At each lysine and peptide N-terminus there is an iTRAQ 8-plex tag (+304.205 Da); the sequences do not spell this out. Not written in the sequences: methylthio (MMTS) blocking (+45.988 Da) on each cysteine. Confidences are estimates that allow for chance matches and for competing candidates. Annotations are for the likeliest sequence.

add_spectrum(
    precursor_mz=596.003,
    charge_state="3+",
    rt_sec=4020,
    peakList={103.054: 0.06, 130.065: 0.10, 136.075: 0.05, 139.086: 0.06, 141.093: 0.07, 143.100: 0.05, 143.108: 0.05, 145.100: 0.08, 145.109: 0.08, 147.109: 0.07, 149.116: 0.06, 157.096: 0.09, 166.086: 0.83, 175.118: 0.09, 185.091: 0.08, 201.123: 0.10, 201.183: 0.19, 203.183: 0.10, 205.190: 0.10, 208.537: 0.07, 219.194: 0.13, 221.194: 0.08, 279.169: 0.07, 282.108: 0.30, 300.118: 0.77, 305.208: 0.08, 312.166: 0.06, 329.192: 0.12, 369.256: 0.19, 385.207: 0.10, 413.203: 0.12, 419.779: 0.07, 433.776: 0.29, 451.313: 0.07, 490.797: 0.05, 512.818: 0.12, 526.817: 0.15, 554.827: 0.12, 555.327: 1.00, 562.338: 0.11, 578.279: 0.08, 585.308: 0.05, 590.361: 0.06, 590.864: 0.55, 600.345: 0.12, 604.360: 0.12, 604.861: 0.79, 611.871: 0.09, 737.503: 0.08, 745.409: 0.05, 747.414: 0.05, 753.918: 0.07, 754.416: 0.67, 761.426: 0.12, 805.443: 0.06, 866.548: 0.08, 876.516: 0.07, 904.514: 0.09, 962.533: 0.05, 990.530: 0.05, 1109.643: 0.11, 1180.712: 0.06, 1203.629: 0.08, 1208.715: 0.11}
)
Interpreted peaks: int(GV) (157.10); y1 (166.09); int(PS) (185.09); y2 (279.17); int(PSD-H2O) (282.11); int(PSD) (300.12); whole tag (305.21); b1++ (369.26); int(PSDL) (413.20); b2++ (433.78); b3++ (526.82); b4++ (555.33); y5 (578.28); b5++ (604.86); b1 (737.50); b8-H2O++ (745.41); b8++ (754.42); b2 (866.55); b4 (1109.64); a5 (1180.71); b5 (1208.72)
Interpretation: KEWGVPSDLF
Match confidence: 99%
Modified residues: only the fixed ones
Backbone bonds with an ion: 7 of 9
From protein: Peroxiredoxin Q, chloroplastic (PRX1, Q5S1S6)
Position in protein: 167-176
Measured neutral mass: 1784.987 Da

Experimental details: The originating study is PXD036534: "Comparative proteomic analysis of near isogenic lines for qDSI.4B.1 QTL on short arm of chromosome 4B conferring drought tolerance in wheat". Taxonomy: Triticum aestivum. Experimental condition: strain: near-isogenic line pair qDSI.4B.1-8; material: flag leaf; time: 7 days after anthesis; fraction: 8. The digestion used trypsin. Instrument: Q Exactive HF.